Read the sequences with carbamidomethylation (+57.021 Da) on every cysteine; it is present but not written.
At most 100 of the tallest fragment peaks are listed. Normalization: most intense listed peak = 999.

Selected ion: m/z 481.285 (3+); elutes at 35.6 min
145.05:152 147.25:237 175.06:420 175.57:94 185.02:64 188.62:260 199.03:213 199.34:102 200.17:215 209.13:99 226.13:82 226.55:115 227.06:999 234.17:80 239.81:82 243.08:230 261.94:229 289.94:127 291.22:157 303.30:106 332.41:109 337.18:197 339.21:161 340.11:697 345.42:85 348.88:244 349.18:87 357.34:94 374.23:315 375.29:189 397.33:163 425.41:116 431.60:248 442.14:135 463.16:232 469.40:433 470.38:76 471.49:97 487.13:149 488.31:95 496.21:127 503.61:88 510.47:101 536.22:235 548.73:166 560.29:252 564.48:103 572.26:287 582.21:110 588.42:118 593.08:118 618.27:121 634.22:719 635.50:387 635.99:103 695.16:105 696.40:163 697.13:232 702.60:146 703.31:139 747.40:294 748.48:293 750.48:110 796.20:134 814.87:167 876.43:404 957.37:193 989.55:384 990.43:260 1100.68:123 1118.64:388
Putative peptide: LLPELELFLAQR (0.99)
Modified residues: none
Chemical formula: C68H112N16O18
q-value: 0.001
Protein: TFIIS N-terminal domain-containing protein (CHLRE_10g441000v5, A0A2K3DAI6)
Observed mass: 1440.833 Da
Matched peaks: 175.06 (y(1)+), 209.13 (b(2)-H2O+), 227.06 (b(2)+), 339.21 (b(6)-H2O++), 374.23 (y(3)+ or y(6)++), 469.40 (b(8)-H2O++), 560.29 (y(9)++), 634.22 (y(5)+), 747.40 (y(6)+), 876.43 (y(7)+), 989.55 (y(8)+), 990.43 (y(8)+ iso1), 1118.64 (y(9)+)

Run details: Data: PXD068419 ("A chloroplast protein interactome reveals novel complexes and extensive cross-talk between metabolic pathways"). The sample is from Chlamydomonas reinhardtii. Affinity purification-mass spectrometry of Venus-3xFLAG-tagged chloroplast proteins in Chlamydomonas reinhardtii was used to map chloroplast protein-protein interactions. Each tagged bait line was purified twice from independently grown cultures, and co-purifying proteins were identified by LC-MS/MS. Sample details: material: cells; genotype: expressing Venus-3xFLAG-tagged chloroplast protein; treatment: anti-FLAG affinity purification; medium: TP medium, air bubbling, 150 umol photons m-2 s-1 light; extract: FLAG pull-down eluate, in-gel tryptic digest. Proteolysis: trypsin. Data were collected on Orbitrap Fusion Lumos. Low-resolution MS/MS; allow 0.5 m/z on fragment masses.